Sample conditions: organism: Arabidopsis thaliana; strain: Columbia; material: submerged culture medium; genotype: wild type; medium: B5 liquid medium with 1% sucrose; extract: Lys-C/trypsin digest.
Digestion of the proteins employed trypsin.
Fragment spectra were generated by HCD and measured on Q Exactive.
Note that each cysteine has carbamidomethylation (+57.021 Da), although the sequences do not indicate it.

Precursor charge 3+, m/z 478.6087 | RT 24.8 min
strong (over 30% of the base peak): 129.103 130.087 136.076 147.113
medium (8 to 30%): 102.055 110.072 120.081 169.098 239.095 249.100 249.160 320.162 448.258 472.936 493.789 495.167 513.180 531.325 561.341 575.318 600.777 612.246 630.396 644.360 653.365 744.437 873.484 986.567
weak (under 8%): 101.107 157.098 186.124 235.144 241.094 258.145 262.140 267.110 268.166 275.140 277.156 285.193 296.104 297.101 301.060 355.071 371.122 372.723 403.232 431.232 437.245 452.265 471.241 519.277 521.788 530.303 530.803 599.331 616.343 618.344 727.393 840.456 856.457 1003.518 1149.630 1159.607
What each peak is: y1 +K 147.113 | y4 +RVE 531.325 | y5 +V 630.396 | y6 +N 744.437 | y6 2+ 372.723 | y7 +E 873.484 | y7 2+ 437.245 | y8 +L 986.567 | y8 2+ 493.789 | y9 +Y 1149.630 | y9 2+ 575.318 | y11 2+ +GV 653.365 | b2 +KG 186.124 | b3 +V 285.193 | b4 +Y 448.258 | b5 +L 561.341 | b9 2+ 530.303 | b11 2+ +VE 644.360 | y1-H2O 129.103 | y1-NH3 130.087 | y2-H2O 258.145 | y7-NH3 856.457 | y10-NH3 2+ 616.343 | b2-NH3 169.098 | b3-NH3 268.166 | b4-NH3 431.232 | b9-NH3 2+ 521.788 | a1 101.107 | p-NH3 3+ 472.936 | int. GV 157.098 | int. YL-CO 249.160 | int. YL 277.156 | int. GVY 320.162 | E immonium 102.055 | Y immonium 136.076 | b9 2+ 13C 530.803
Sequences that fit:
* KGVYLENVRVEK (secure)
Molecular formula: C64H108N18O19
Explained intensity: 73%
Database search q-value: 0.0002
Order taken from the database: V10-E11